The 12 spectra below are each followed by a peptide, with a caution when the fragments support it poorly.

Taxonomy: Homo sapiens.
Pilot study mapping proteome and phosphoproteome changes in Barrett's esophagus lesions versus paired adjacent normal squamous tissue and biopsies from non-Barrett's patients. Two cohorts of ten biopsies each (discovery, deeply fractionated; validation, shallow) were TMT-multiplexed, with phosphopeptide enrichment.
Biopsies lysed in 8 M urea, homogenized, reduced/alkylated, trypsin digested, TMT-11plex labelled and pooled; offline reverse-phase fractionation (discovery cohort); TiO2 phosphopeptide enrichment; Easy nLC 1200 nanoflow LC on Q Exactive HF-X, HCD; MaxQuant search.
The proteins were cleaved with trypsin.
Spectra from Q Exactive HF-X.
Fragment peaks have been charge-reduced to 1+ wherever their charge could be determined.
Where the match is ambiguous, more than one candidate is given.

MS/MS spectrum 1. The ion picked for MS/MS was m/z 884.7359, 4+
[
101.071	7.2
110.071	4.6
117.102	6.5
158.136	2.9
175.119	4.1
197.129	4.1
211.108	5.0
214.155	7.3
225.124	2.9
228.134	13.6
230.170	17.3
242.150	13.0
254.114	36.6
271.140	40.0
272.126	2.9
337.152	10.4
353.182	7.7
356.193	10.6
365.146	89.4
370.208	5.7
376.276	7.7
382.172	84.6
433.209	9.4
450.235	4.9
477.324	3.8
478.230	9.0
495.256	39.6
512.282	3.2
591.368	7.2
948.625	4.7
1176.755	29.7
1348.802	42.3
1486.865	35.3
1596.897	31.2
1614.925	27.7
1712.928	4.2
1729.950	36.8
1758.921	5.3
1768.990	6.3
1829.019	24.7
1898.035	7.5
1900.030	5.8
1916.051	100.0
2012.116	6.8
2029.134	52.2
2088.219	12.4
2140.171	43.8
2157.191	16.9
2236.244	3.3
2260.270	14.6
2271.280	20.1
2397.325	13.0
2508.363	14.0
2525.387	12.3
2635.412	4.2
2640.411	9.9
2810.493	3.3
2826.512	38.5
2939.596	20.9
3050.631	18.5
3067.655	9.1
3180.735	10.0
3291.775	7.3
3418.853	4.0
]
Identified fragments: {"175.12": "y1", "2088.22": "y14", "2260.27": "y16", "2397.33": "y17", "2525.39": "y18", "2640.41": "y19", "2826.51": "y21", "2939.60": "y22", "3067.66": "y23", "3180.74": "y24", "228.13": "b2", "356.19": "b3", "2508.36": "y18-NH3", "3050.63": "y23-NH3", "3291.78": "y25-NH3", "3418.85": "y26-H2O", "211.11": "b2-NH3", "101.07": "immonium Q", "110.07": "immonium H", "230.17": "intact tag"}
Top candidate: VQQLQISVDQHGDNLK[TMT6plex]NTK[TMT6plex]SEIAELNR (90%)

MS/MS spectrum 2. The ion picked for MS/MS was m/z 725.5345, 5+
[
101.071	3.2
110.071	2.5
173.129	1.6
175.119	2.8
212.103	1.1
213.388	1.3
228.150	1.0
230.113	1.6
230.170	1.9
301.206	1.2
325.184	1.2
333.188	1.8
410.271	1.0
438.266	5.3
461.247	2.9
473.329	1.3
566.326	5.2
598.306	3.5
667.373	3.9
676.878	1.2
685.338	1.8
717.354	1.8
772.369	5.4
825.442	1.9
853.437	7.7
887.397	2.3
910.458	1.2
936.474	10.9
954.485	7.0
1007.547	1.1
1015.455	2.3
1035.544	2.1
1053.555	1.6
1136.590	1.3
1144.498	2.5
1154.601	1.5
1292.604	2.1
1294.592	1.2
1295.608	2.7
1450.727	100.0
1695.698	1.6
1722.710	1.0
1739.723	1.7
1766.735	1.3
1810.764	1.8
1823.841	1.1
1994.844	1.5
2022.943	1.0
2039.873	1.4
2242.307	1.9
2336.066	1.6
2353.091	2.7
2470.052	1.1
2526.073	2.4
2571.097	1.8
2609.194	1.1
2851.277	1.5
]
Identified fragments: {"175.12": "y1", "333.19": "y3", "461.25": "y4", "598.31": "y5", "685.34": "y6", "772.37": "y7", "887.40": "y8", "1015.46": "y9", "1739.72": "y16", "1810.76": "y17", "2039.87": "y19", "2470.05": "y24", "2571.10": "y25", "301.21": "b1", "438.27": "b2", "566.33": "b3", "667.37": "b4", "853.44": "b6", "954.49": "b7", "1053.56": "b8", "1154.60": "b9", "2609.19": "b24", "1722.71": "y16-NH3", "325.18": "b4-H2O²⁺", "936.47": "b7-H2O", "1035.54": "b8-H2O", "1136.59": "b9-H2O", "410.27": "a2", "825.44": "a6", "212.10": "internal GAT-H2O", "230.11": "internal GAT", "101.07": "immonium Q", "110.07": "immonium H", "230.17": "intact tag"}
Top candidate: [TMT6plex]-AHQTGETVTGSGTQTQAGATQTVEQDSSHQTGR + a calcium ion in place of two protons (+37.947 Da) (site open) (90%)

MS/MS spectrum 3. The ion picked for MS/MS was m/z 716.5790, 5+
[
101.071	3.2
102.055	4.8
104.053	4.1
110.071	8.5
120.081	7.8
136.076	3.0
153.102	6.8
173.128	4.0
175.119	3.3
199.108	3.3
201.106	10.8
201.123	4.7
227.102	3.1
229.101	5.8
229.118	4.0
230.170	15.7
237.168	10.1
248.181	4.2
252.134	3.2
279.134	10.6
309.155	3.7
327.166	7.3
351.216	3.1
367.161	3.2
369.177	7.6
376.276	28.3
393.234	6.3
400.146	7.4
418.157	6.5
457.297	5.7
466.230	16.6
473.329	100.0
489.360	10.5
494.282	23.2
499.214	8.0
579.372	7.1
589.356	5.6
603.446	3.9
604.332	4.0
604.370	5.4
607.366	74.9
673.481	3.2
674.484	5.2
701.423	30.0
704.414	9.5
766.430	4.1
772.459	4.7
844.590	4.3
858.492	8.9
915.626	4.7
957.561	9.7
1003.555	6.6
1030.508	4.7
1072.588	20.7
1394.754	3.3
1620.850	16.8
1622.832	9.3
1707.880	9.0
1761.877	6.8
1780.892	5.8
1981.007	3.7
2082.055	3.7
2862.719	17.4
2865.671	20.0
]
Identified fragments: {"376.28": "y1", "473.33": "y2", "237.17": "y2²⁺", "604.37": "y3", "701.42": "y4", "351.22": "y4²⁺", "772.46": "y5", "1394.75": "y11", "1620.85": "y13", "1707.88": "y14", "2082.06": "y18", "393.23": "b1", "494.28": "b2", "607.37": "b3", "704.41": "b4", "858.49": "b6", "957.56": "b7", "1072.59": "b8", "589.36": "b3-H2O", "579.37": "a3", "173.13": "internal SL-CO", "199.11": "internal PT", "201.11": "internal PM-CO", "201.12": "internal SL", "227.10": "internal PE", "229.10": "internal PM", "252.13": "internal PPG", "309.16": "internal PTQ-H2O", "327.17": "internal PTQ", "369.18": "internal PGVD", "466.23": "internal PPGVD", "101.07": "immonium Q", "102.06": "immonium E", "104.05": "immonium M", "136.08": "immonium Y", "230.17": "intact tag"}
Top candidate: [TMT6plex]-YTLPPGVDPTQVSSSLSPEGTLTVEAPMPK[TMT6plex] with a sodium ion in place of a proton (+21.982 Da) (unlocalised) (90%)

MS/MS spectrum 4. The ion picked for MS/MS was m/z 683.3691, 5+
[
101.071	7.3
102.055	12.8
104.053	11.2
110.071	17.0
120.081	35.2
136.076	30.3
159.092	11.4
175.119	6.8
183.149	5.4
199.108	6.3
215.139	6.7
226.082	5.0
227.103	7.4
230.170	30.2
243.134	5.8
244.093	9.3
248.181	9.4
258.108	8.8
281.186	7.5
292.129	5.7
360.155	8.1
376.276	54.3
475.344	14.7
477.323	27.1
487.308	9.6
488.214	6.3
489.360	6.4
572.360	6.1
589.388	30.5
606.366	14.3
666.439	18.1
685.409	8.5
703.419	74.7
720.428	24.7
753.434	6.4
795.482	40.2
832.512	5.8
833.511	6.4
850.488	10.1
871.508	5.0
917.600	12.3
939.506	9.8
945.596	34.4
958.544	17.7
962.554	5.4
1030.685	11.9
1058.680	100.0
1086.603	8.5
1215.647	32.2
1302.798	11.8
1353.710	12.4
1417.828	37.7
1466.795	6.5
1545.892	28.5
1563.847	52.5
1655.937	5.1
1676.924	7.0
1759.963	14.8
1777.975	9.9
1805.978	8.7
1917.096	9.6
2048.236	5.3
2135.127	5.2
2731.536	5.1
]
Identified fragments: {"376.28": "y1", "477.32": "y2", "606.37": "y3", "703.42": "y4", "850.49": "y5", "832.51": "b3", "945.60": "b4", "1058.68": "b5", "1302.80": "b7", "1417.83": "b8", "1545.89": "b9", "1676.92": "b10", "1777.98": "b11", "2135.13": "b14", "685.41": "y4-H2O", "1759.96": "b11-H2O", "917.60": "a4", "1030.69": "a5", "199.11": "internal PE-CO", "215.14": "internal TI", "227.10": "internal PE", "243.13": "internal IE", "244.09": "internal DQ", "360.16": "internal PFD", "488.21": "internal PFDQ", "101.07": "immonium Q", "102.06": "immonium E", "104.05": "immonium M", "120.08": "immonium F", "230.17": "intact tag", "833.51": "b3 isotope"}
Top candidate: [TMT6plex]-MK[TMT6plex]NLIPFDQMTIEDLNEAFPETK[TMT6plex] via the M+1 peak (99%)

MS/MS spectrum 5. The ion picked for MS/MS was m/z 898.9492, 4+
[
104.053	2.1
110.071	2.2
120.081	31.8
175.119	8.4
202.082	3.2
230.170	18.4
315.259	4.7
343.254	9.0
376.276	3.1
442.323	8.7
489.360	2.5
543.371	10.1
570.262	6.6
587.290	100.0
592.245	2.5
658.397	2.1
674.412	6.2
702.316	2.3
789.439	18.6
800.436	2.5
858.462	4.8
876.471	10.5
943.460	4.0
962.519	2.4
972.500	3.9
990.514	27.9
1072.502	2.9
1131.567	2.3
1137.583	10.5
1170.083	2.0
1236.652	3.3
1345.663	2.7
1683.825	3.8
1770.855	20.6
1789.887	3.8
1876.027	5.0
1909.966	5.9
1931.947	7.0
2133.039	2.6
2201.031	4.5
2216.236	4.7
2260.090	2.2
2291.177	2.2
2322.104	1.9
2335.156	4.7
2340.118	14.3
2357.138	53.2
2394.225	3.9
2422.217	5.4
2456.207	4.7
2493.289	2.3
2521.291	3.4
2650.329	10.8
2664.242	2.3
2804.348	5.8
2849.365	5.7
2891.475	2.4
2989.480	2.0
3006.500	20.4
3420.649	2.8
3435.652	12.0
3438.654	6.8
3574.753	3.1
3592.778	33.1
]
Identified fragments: {"175.12": "y1", "587.29": "y5", "702.32": "y6", "943.46": "y8", "1072.50": "y9", "1909.97": "y14", "2260.09": "y17", "2357.14": "y18", "2456.21": "y19", "2804.35": "y22", "343.25": "b1", "442.32": "b2", "543.37": "b3", "674.41": "b4", "789.44": "b5", "876.47": "b6", "990.51": "b7", "1137.58": "b8", "1236.65": "b9", "1683.83": "b13", "2291.18": "b16", "2422.22": "b17", "2521.29": "b18", "2650.33": "b19", "2891.48": "b21", "3006.50": "b22", "570.26": "y5-NH3", "2340.12": "y18-NH3", "858.46": "b6-H2O", "972.50": "b7-H2O", "2989.48": "b22-NH3", "315.26": "a1", "962.52": "a7", "2394.23": "a17", "2493.29": "a18", "3592.78": "precursor", "202.08": "internal SN", "104.05": "immonium M", "120.08": "immonium F", "230.17": "intact tag"}
Top candidate: [TMT6plex]-IVTMDSNFVPVNDK[TMT6plex]YSMVELQDPNSNR, carrying a sodium ion in place of a proton (+21.982 Da) at an undetermined site (90%)

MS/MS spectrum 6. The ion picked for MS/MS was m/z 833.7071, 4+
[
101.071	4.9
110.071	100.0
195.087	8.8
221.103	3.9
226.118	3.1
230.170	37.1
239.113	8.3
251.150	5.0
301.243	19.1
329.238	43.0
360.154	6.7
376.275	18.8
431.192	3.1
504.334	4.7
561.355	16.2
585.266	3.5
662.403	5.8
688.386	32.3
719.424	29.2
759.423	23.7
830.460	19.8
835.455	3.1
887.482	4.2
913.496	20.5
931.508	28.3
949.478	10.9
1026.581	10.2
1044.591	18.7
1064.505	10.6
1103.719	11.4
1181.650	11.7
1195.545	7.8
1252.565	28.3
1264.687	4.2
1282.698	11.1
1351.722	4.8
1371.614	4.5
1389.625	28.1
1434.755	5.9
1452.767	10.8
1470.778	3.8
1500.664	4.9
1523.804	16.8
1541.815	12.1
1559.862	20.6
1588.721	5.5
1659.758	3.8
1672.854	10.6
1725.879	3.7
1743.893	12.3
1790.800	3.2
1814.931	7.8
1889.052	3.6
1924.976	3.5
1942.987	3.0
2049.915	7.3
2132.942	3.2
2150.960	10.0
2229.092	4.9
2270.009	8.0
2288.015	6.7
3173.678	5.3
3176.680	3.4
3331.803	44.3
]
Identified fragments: none
Top candidate: unassigned

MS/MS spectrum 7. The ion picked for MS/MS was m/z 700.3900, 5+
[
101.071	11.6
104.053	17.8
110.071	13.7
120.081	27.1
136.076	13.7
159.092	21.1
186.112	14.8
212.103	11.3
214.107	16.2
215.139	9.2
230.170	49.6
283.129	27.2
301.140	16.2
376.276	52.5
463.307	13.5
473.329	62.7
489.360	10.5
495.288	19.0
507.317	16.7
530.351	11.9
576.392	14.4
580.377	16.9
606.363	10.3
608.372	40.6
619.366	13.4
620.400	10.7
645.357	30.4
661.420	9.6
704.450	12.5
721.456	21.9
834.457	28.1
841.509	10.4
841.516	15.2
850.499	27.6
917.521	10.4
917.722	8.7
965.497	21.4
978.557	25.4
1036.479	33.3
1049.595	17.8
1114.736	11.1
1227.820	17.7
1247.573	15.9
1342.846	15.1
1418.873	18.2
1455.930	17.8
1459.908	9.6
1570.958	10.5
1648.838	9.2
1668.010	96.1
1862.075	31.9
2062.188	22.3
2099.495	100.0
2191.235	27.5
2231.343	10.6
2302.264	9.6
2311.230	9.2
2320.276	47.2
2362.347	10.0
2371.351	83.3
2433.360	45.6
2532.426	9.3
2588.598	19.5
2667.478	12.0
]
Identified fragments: {"376.28": "y1", "661.42": "y3", "1418.87": "y8", "1862.08": "y12", "2062.19": "y14", "2191.24": "y15", "2320.28": "y16", "2433.36": "y17", "2532.43": "y18", "619.37": "b3", "834.46": "b5", "965.50": "b6", "2302.26": "y16-H2O", "101.07": "immonium Q", "104.05": "immonium M", "120.08": "immonium F", "230.17": "intact tag"}
Top candidate: [TMT6plex]-FLESQMVIEESILQSDK[TMT6plex]ALTDREK[TMT6plex] via the M+1 peak (90%)

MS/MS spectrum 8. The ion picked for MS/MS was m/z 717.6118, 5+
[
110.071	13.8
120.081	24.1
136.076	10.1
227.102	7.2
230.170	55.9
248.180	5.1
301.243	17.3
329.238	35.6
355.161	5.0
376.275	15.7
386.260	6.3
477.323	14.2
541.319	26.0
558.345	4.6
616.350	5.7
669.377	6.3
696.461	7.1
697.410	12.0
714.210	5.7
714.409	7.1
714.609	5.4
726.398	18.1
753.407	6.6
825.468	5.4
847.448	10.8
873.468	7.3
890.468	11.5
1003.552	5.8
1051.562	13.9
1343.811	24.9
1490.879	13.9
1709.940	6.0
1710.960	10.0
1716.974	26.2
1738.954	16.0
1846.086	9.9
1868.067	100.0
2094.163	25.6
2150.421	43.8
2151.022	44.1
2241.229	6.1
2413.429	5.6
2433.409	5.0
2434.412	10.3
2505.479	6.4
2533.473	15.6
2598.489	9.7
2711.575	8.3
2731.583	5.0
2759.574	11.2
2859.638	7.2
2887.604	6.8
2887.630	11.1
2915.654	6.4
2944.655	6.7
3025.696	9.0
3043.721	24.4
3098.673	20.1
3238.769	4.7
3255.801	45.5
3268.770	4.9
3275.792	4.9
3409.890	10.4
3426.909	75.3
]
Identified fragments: {"376.28": "y1", "477.32": "y2", "697.41": "y4", "825.47": "y5", "1051.56": "y7", "1846.09": "y13", "2094.16": "y15", "2241.23": "y16", "2598.49": "y17", "2711.58": "y18", "2915.65": "y20", "3043.72": "y21", "3255.80": "y23", "329.24": "b1", "541.32": "b3", "669.38": "b4", "726.40": "b5", "873.47": "b6", "1343.81": "b8", "1490.88": "b9", "1738.95": "b11", "2434.41": "b16", "2533.47": "b17", "2759.57": "b19", "2887.63": "b20", "2944.66": "b21", "3025.70": "y21-H2O", "3238.77": "y23-NH3", "301.24": "a1", "1710.96": "a11", "2505.48": "a17", "2731.58": "a19", "2859.64": "a20", "714.21": "precursor-NH3⁵⁺", "227.10": "internal PE", "355.16": "internal PEQ", "696.46": "internal PGAIK[TMT6plex]", "753.41": "internal K[TMT6plex]FPE[Cation:Na]", "120.08": "immonium F", "136.08": "immonium Y", "230.17": "intact tag", "714.41": "precursor-NH3⁵⁺ isotope", "714.61": "precursor-NH3⁵⁺ 2nd isotope"}
Top candidate: [TMT6plex]-VPDQGFIK[TMT6plex]FPEPGAIK[TMT6plex]VPEQGYTK[TMT6plex] + a sodium ion in place of a proton (+21.982 Da) (site open) (90%)

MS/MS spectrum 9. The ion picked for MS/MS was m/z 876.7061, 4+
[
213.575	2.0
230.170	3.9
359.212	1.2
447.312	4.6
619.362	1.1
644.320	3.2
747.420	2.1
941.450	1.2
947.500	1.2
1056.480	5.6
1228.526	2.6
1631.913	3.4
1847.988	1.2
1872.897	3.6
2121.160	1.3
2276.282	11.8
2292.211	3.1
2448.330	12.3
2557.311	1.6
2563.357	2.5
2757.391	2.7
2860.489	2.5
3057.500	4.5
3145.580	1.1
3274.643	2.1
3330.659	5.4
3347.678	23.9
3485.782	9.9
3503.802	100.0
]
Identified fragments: {"447.31": "y2", "619.36": "y4", "747.42": "y6", "947.50": "y8", "1631.91": "y12", "1847.99": "y14", "2276.28": "y16", "2448.33": "y18", "2563.36": "y19", "2860.49": "y22", "3145.58": "y25", "359.21": "b1", "644.32": "b4", "941.45": "b7", "1056.48": "b8", "1228.53": "b10", "1872.90": "b14", "2557.31": "b18", "2757.39": "b20", "3057.50": "b24", "3503.80": "precursor", "230.17": "intact tag"}
Top candidate: [TMT6plex]-EGNNPAEN[Deamidated]GDAK[TMT6plex]TDQAQK[TMT6plex]AEGAGDAK[TMT6plex] (90%)

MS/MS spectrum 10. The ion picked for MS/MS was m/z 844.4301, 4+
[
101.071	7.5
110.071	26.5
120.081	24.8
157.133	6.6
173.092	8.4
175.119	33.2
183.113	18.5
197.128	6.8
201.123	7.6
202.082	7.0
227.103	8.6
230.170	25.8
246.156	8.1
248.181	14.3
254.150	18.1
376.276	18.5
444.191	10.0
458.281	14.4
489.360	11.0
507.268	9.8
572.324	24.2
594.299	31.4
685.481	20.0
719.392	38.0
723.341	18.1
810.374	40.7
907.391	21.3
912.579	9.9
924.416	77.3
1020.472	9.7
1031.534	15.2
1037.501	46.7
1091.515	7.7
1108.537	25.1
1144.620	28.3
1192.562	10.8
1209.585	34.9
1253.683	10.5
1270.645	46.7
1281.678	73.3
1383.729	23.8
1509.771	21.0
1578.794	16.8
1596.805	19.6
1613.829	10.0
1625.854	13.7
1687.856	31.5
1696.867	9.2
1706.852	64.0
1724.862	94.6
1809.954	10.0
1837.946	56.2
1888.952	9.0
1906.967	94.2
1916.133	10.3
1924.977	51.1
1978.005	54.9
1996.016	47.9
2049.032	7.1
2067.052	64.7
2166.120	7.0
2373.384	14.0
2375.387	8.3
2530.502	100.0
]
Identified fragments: {"175.12": "y1", "246.16": "y2", "507.27": "y4", "594.30": "y5", "723.34": "y6", "810.37": "y7", "924.42": "y8", "1037.50": "y9", "1108.54": "y10", "1209.59": "y11", "458.28": "b2", "572.32": "b3", "719.39": "b4", "1031.53": "b7", "1144.62": "b8", "1281.68": "b9", "1509.77": "b11", "1596.81": "b12", "1724.86": "b13", "1837.95": "b14", "1924.98": "b15", "1996.02": "b16", "2067.05": "b17", "2166.12": "b18", "907.39": "y8-NH3", "1020.47": "y9-NH3", "1091.52": "y10-NH3", "1192.56": "y11-NH3", "1578.79": "b12-H2O", "1706.85": "b13-H2O", "1906.97": "b15-H2O", "1978.01": "b16-H2O", "2049.03": "b17-H2O", "1253.68": "a9", "1696.87": "a13", "1809.95": "a14", "1687.86": "precursor²⁺", "173.09": "internal TA", "183.11": "internal LS-H2O", "201.12": "internal LS", "202.08": "internal NS", "444.19": "internal PMSQ", "101.07": "immonium Q", "110.07": "immonium H", "120.08": "immonium F", "230.17": "intact tag"}
Top candidate: [TMT6plex]-LDNFPTNLHPMSQLSAAVTALNSESNFAR (99%)

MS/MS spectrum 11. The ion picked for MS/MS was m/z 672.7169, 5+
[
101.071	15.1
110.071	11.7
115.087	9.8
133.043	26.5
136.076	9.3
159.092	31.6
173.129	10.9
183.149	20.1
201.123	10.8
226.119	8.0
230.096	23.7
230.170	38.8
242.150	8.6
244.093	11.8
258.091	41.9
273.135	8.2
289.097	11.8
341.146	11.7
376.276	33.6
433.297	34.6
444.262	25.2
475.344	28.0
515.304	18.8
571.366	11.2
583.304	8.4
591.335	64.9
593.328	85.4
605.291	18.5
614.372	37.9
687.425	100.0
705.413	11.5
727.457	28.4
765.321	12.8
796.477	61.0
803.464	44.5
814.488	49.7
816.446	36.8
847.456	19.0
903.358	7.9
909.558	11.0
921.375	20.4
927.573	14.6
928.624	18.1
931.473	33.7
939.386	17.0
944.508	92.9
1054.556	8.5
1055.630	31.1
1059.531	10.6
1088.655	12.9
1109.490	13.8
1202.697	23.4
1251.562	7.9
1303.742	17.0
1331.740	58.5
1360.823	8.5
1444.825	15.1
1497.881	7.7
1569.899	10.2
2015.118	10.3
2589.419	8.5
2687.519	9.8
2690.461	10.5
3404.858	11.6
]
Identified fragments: {"376.28": "y1", "433.30": "y2", "593.33": "y3", "803.46": "y5", "605.29": "b3", "765.32": "b4", "939.39": "b6", "1109.49": "b8", "1251.56": "b10", "921.38": "b6-H2O", "242.15": "internal LGA", "101.07": "immonium Q", "133.04": "immonium C(cam)", "159.09": "immonium W", "230.17": "intact tag"}
Top candidate: [TMT6plex]-SQC[Carbamidomethyl]C[Carbamidomethyl]SSLGAAWGSPC[Carbamidomethyl]TLC[Carbamidomethyl]QVDPIC[Carbamidomethyl]GK[TMT6plex] via the M+2 peak (90%)

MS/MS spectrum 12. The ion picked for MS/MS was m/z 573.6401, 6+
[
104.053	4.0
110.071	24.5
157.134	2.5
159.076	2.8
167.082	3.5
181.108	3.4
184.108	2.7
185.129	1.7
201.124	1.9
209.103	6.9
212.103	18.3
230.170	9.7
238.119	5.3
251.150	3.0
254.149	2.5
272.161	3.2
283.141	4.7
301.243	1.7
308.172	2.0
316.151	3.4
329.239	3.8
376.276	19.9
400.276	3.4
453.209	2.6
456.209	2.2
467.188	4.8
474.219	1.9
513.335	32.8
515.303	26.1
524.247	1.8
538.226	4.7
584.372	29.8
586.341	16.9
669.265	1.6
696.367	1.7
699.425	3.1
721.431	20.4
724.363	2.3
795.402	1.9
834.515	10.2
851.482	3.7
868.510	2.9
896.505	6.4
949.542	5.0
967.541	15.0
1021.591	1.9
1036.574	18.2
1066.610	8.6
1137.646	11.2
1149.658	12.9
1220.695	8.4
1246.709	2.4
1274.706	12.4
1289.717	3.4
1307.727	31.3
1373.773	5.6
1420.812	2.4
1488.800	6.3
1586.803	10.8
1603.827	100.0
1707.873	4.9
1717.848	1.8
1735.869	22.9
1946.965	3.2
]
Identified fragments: {"376.28": "y1", "513.34": "y2", "584.37": "y3", "721.43": "y4", "834.52": "y5", "949.54": "y6", "1036.57": "y7", "1149.66": "y8", "1220.70": "y9", "1307.73": "y10", "1420.81": "y11", "329.24": "b1", "400.28": "b2", "515.30": "b3", "586.34": "b4", "699.43": "b5", "896.51": "b7", "967.54": "b8", "1066.61": "b9", "1137.65": "b10", "1274.71": "b11", "1373.77": "b12", "1488.80": "b13", "1603.83": "b14", "1289.72": "y10-H2O", "1586.80": "b14-NH3", "1717.85": "b15-NH3", "301.24": "a1", "868.51": "a7", "1246.71": "a11", "157.13": "internal AL-CO", "159.08": "internal SA", "181.11": "internal AH-CO", "184.11": "internal PN-CO", "185.13": "internal AL", "201.12": "internal LS", "209.10": "internal AH", "212.10": "internal PN", "251.15": "internal LH", "254.15": "internal ALS-H2O", "272.16": "internal ALS", "283.14": "internal PNA", "308.17": "internal VAH", "316.15": "internal LSD", "453.21": "internal SDLH", "467.19": "internal HVDD", "104.05": "immonium M", "110.07": "immonium H", "230.17": "intact tag"}
Top candidate: [TMT6plex]-VADALT[Dehydrated]NAVAHVDDMPNALSALSDLHAHK[TMT6plex] (85%); or another sequence or form (15%)